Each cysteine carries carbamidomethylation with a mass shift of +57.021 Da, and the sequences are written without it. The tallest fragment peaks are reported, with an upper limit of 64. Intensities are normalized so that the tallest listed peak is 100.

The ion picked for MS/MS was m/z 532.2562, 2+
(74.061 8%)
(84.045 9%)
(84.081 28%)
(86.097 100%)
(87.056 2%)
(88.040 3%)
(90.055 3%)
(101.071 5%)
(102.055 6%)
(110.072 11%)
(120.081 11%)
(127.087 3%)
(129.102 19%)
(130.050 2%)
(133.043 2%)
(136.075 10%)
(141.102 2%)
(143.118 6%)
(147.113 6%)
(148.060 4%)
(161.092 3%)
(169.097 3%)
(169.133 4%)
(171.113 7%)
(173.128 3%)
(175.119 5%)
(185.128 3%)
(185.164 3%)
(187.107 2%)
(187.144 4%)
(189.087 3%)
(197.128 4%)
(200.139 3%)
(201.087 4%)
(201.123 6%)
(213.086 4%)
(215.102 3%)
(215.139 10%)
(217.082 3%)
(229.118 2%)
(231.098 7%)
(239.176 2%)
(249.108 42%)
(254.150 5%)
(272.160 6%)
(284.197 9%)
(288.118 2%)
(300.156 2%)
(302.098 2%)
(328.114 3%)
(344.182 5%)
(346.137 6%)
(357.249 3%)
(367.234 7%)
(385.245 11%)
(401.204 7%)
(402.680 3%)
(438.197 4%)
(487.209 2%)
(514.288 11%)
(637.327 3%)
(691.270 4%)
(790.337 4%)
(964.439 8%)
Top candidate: VPDDPEHLAA
Confidence in the match: 0.65
Neutral mass: 1062.498 Da
Annotation:
- imm E-H2O, 84.045
- imm L/I, 86.097
- imm D, 88.040
- y1, 90.055
- imm E, 102.055
- imm H, 110.072
- y2, 161.092
- a2, 169.133
- b2, 197.128
- internal PDD, 328.114
- y6, 637.327
- internal PDDPEH, 691.270
- b7, 790.337
- y9, 964.439

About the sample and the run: Organism: Mus musculus. Sample conditions: strain: NOD; material: pancreatic islets. Protein cleavage by trypsin. Instrument = timsTOF. Processing: isotope clusters collapsed and converted to charge 1; other peaks left as measured.